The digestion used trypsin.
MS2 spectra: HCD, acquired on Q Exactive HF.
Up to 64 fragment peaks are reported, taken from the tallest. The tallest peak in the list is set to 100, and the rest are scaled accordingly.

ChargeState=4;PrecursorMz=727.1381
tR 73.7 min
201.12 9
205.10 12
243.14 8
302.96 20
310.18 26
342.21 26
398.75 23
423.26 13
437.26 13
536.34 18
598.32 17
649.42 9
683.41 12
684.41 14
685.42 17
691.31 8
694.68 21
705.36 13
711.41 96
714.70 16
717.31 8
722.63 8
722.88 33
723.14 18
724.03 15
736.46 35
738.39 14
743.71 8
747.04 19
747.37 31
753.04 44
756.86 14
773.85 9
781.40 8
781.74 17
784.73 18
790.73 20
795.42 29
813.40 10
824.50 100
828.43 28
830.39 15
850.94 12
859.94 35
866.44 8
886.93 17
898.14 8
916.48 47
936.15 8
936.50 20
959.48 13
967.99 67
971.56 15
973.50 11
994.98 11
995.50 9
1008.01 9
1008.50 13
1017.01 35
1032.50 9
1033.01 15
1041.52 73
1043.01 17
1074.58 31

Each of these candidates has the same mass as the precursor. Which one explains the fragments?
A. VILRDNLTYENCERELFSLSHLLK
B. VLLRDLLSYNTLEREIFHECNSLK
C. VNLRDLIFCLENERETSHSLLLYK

C
Compare the matched b and y ions: 5 for A, 3 for B and 26 for C.

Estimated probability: 99%
Ions assigned: b7 (824.50); b6 (711.41); y17^2+ (1041.52); y16^2+ (967.99); y15^2+ (916.48); b19^3+ (753.04); y6 (736.46); b17^2+ (1017.01); y14^2+ (859.94); prec-17^4+ (722.88); b9 (1074.58); y13^2+ (795.42); b21^3+ (828.43); y2 (310.18); y17^3+ (694.68); b20^3+ (790.73); y23^3+ isotope (936.50); y4 (536.34); prec-17^4+ isotope (723.14); b5 (598.32); b18^3+ (724.03); y17-17^2+ (1033.01); b8 (971.56); y12^2+ (738.39); y16-17^2+ (959.48); y7^2+ (437.26); b17-17^2+ (1008.50); y3 (423.26); y14-18^2+ (850.94); b16^2+ (973.50); b17-18^2+ (1008.01); y5 (649.42); int SL (201.12); y17-18^2+ (1032.50); y23^3+ (936.15); y22^3+ (898.14); prec-18^4+ (722.63); int LE (243.14)